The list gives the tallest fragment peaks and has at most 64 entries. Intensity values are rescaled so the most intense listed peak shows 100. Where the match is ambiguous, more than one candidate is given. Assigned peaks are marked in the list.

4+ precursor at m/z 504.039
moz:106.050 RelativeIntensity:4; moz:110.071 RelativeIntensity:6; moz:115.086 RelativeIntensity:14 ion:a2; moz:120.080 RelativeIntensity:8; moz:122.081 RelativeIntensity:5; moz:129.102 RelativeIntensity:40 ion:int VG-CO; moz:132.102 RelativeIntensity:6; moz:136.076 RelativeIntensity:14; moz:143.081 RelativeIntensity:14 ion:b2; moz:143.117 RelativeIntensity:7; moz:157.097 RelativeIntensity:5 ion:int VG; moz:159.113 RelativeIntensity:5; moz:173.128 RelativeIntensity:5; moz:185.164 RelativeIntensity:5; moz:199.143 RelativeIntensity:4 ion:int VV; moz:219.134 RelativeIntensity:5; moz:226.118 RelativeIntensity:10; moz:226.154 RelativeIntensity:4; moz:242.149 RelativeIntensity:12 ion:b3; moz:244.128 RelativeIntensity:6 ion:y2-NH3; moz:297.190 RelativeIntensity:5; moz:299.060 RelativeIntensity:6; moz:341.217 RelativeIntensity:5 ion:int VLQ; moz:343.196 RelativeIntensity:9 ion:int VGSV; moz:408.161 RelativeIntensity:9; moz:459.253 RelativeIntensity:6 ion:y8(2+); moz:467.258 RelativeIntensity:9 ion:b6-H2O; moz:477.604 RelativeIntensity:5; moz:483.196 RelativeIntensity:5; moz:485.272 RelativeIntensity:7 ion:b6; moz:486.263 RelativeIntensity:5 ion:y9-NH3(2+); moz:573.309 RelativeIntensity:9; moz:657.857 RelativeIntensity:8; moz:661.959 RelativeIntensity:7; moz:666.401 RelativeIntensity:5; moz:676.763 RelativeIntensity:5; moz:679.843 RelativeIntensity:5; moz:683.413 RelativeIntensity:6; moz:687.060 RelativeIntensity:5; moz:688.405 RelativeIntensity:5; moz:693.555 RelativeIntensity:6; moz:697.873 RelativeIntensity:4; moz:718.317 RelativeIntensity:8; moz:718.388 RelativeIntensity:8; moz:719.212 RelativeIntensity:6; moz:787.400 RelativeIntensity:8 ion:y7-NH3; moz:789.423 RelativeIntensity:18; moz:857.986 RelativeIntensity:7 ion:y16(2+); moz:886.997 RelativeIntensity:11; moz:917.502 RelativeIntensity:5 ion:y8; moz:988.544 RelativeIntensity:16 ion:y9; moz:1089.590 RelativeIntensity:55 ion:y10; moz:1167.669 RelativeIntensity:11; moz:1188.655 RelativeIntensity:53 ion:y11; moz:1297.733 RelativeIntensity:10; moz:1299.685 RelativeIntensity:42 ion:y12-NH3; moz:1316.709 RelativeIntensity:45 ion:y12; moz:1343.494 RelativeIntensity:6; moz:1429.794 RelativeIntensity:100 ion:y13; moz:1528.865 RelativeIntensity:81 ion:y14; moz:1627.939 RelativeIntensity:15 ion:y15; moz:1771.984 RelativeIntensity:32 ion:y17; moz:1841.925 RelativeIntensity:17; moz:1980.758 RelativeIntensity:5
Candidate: AAVGSVVLQVTALDKDKGKN (high, 99%)
Mods: none
Formula: C87H153N25O29
Calculated monoisotopic mass: 2012.1266 Da
Bond coverage: 11 of 19
Source protein: FAT atypical cadherin 1 (FAT1, A0A3Q1M5W5)
Observed mass: 2012.127 Da

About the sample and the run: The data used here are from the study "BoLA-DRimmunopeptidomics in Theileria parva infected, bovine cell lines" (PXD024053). Organism(s): Bos taurus. No enzymatic digestion preceded the measurement of these peptides.